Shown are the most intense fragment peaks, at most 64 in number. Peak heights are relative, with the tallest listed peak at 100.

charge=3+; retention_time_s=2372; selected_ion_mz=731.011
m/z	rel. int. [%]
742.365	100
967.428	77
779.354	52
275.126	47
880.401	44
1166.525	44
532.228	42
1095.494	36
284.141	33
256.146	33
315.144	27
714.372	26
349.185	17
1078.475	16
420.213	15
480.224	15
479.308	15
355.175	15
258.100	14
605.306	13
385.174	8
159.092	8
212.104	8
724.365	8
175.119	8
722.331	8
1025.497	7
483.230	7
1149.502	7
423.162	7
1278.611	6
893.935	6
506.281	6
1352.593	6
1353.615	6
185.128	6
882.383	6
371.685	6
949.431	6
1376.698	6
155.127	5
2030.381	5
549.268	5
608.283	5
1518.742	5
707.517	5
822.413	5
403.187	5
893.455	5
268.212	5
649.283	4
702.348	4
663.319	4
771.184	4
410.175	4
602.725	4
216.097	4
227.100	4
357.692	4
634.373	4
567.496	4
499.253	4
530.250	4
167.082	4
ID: HHQEPLPWAQSTGNQMSSR
Est. probability: 99%
Monoisotopic mass: 2190.0025 Da
Share of listed intensity explained: 77%
Bond coverage: 16 of 18
Source protein: Gephyrin (GPHN, Q9NQX3)
Location: 681-699
Species: Homo sapiens
Precursor neutral mass: 2190.011 Da
Fragment annotation: 159.092 = Imm-W, 175.119 = y1, 216.097 = int(QS), 256.146 = int(PW-CO), 258.100 = b4-NH3++, 275.126 = b2, 284.141 = int(PW), 315.144 = b5++, 349.185 = y3, 355.175 = int(PWA), 371.685 = b6++, 385.174 = b3-H2O, 403.187 = b3, 420.213 = b7++, 480.224 = y4, 532.228 = b4, 608.283 = y5, 714.372 = a6, 722.331 = y6, 742.365 = b6, 779.354 = y7, 880.401 = y8, 967.428 = y9, 1025.497 = b8, 1095.494 = y10, 1149.502 = y11-NH3, 1166.525 = y11, 1352.593 = y12

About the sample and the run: Sample origin: Homo sapiens. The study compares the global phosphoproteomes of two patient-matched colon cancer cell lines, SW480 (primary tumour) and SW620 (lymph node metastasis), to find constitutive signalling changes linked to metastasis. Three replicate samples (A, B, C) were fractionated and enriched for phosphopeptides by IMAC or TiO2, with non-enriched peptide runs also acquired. The sample: material: cultured colon cancer cells; method: Q Exactive LC-MS/MS. The technique used to fragment the peptides was HCD.